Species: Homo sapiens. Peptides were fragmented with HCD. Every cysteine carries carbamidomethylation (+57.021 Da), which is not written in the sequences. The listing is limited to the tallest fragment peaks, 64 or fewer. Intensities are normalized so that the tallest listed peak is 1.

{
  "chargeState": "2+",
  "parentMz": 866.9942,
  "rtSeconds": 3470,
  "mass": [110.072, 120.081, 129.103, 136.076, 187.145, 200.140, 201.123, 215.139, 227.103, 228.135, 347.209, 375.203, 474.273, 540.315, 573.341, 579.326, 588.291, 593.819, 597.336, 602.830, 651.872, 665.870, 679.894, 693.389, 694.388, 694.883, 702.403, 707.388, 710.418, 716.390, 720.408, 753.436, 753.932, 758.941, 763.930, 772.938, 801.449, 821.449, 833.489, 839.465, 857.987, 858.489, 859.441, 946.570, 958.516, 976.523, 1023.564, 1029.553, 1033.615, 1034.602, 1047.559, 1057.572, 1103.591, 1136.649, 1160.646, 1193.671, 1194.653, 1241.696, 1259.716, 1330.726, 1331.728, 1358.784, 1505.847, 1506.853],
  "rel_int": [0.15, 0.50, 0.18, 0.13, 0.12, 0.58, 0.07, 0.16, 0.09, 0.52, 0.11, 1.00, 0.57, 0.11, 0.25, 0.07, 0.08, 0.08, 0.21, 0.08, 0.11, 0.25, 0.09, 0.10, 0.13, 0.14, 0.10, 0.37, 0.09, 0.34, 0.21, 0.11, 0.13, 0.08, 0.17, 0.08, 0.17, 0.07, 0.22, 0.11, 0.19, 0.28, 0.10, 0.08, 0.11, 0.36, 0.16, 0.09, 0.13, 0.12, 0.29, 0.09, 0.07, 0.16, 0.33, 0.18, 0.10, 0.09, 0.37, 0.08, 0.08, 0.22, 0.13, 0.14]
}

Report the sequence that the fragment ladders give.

The precursor at m/z 866.9942, charge 2+, has a neutral mass of 1731.974 Da.

y series, read from the C-terminus, beginning at water plus a proton (19.018):
y ion 540.315: +521.297 = an open gap
y ion 597.336: +57.021 = G
y ion 710.418: +113.082 = L/I
y ion 839.465: +129.047 = E
y ion 976.523: +137.058 = H
y ion 1047.559: +71.036 = A
y ion 1160.646: +113.087 = L/I
y ion 1259.716: +99.070 = V
y ion 1358.784: +99.068 = V
y ion 1505.847: +147.063 = F
MH+ exceeds the last y ion by 227.13, corresponding to perhaps A + R, or L/I + N, or Q + V (order unknown)

b ladder, starting at 1.007 for a proton, read from the N-terminus:
b2 228.135: +227.128 = perhaps A + R, or L/I + N, or Q + V (order unknown)
b3 375.203: +147.068 = F
b4 474.273: +99.070 = V
b5 573.341: +99.068 = V
b ion 1023.564: +450.223 = an open gap
b ion 1136.649: +113.085 = L/I
b ion 1193.671: +57.022 = G
b ion 1330.726: +137.055 = H
The gap from the last b ion to the whole peptide (MH+, less water) is 384.24, which corresponds to an open gap

Together the steps give [gap 227.128]FVVLAHELGH[gap 384.24], with each open stretch written as its mass. I and L are not distinguished.

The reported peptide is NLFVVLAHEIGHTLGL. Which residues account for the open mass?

Gap 227.128 -> NL (227.127)
Gap 384.24 -> TLGL (384.237)
Its calculated mass is 1731.967 Da, and the precursor gives 1731.974.

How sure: 99%
Annotation: {"375.20": "b3", "200.14": "a2", "474.27": "b4", "228.14": "b2", "120.08": "imm F", "707.39": "b13-H2O++", "1259.72": "y12", "976.52": "y9", "716.39": "b13++", "1160.65": "y11", "1047.56": "y10", "858.49": "precursor-H2O++ M+1", "665.87": "b12++", "573.34": "b5", "1358.78": "y13", "597.34": "y6", "857.99": "precursor-H2O++", "1193.67": "b11", "763.93": "b14-H2O++", "801.45": "b15++", "1136.65": "b10", "215.14": "TL internal", "1023.56": "b9", "110.07": "imm H", "1506.85": "y14 M+1", "753.93": "y14++ M+1", "1505.85": "y14", "187.15": "TL-CO internal", "753.44": "y14++", "839.47": "y8", "540.32": "y5", "347.21": "a3", "958.52": "y9-H2O", "1029.55": "y10-H2O", "710.42": "y7", "679.89": "y13++", "1241.70": "y12-H2O", "1331.73": "b12 M+1", "1330.73": "b12", "772.94": "b14++", "579.33": "y6-H2O", "821.45": "y8-H2O"}